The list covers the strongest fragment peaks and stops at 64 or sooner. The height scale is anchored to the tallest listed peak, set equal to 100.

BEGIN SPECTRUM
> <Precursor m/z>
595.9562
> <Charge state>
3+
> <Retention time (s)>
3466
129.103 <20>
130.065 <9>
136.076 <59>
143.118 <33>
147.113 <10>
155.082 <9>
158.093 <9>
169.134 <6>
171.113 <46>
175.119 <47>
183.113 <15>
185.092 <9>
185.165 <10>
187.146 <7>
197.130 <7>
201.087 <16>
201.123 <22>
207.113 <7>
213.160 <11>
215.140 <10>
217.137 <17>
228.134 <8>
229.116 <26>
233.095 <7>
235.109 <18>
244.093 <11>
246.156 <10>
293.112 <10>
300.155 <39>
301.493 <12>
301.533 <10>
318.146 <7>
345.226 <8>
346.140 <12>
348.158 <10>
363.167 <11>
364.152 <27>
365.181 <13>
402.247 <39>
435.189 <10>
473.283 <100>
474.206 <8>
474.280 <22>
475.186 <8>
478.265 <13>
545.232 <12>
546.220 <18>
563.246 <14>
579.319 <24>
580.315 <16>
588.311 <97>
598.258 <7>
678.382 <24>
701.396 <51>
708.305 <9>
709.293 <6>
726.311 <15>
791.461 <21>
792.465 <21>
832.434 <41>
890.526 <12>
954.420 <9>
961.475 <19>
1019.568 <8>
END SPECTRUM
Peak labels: 175.119 -> y1 +R, 246.156 -> y2 +A, 345.226 -> y3 +V, 402.247 -> y4 +G, 473.283 -> y5 +A, 588.311 -> y6 +D, 701.396 -> y7 +L, 832.434 -> y8 +M, 961.475 -> y9 +E, 363.167 -> b3 +QAY, 563.246 -> b5 +EA, 726.311 -> b6 +Y, 954.420 -> b8 +VE, 158.093 -> y1-NH3, 346.140 -> b3-NH3, 475.186 -> b4-NH3, 545.232 -> b5-H2O, 546.220 -> b5-NH3, 708.305 -> b6-H2O, 143.118 -> int(VA-CO), 171.113 -> int(VA), 201.087 -> int(EA), 207.113 -> int(AY-CO), 228.134 -> int(AGV), 235.109 -> int(AY), 244.093 -> int(DAG), 293.112 -> int(YE), 300.155 -> int(LDA), 364.152 -> int(AYE), 435.189 -> int(AYEA), 136.076 -> imm Y
Interpretation: QAYEAYVEMLDAGVAR
Est. probability: 0.99
Other candidates: none in contention
PTMs: none | Chemical formula: C78H120N20O26S | Mass error: +3.6 ppm | Explained intensity: 66% | Bonds covered: 12 of 15 | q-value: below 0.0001 | Protein: Flavin-dependent thymidylate synthase (thyX, A0ABY6IF17) | Position in protein: 154-169 | Species: Streptomyces peucetius | Observed mass: 1784.847 Da | Order taken from the database: Q1-Y3, E4-A5

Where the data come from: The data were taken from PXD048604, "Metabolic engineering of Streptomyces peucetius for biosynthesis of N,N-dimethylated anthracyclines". Organism of origin: Streptomyces peucetius subsp. caesius. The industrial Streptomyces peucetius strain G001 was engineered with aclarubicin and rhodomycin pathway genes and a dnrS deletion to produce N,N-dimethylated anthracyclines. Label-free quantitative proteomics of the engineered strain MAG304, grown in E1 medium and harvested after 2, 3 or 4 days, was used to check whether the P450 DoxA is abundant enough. Proteolysis: trypsin. The measurements used Q Exactive HF as the mass spectrometer and HCD for fragmentation.